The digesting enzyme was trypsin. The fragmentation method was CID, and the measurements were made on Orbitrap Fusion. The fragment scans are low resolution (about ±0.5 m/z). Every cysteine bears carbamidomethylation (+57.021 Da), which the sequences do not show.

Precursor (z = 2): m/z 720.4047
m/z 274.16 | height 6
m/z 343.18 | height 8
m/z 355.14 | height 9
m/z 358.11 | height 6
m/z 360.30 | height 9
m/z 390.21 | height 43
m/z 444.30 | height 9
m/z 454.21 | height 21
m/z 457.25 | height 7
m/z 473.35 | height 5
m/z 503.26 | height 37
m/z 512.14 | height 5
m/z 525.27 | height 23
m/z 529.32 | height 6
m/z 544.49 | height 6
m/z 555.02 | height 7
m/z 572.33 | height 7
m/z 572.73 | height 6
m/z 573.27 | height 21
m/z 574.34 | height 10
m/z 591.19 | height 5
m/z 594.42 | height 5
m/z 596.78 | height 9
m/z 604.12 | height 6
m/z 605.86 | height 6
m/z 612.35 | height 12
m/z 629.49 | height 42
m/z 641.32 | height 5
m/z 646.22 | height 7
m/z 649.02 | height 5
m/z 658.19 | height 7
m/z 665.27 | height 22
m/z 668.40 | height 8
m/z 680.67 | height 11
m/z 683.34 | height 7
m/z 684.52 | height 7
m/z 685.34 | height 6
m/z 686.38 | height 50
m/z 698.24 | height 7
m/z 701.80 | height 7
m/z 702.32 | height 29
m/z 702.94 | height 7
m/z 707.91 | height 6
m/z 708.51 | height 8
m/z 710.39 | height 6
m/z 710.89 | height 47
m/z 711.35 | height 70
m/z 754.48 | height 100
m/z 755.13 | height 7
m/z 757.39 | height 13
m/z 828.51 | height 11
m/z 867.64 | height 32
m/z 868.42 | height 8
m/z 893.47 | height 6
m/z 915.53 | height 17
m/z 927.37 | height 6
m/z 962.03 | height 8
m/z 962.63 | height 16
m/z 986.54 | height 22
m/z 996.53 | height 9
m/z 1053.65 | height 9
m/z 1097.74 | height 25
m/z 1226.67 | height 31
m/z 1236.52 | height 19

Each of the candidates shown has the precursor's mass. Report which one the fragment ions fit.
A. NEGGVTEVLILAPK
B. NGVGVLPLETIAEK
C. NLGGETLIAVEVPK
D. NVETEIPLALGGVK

D, i.e. NVETEIPLALGGVK. Matched fragment ions of the b and y series: 2 for A, 0 for B, 6 for C and 12 for D.

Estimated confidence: secure
Assigned peaks: b3 = 343.18, y4 = 360.30, b4 = 444.30, y5 = 473.35, y6 = 544.49, b5 = 573.27, b5 13C = 574.34, b6-H2O = 668.40, b6 = 686.38, precursor-H2O^2 = 711.35, y8 = 754.48, y9 = 867.64, y10 = 996.53, y11 = 1097.74, y12 = 1226.67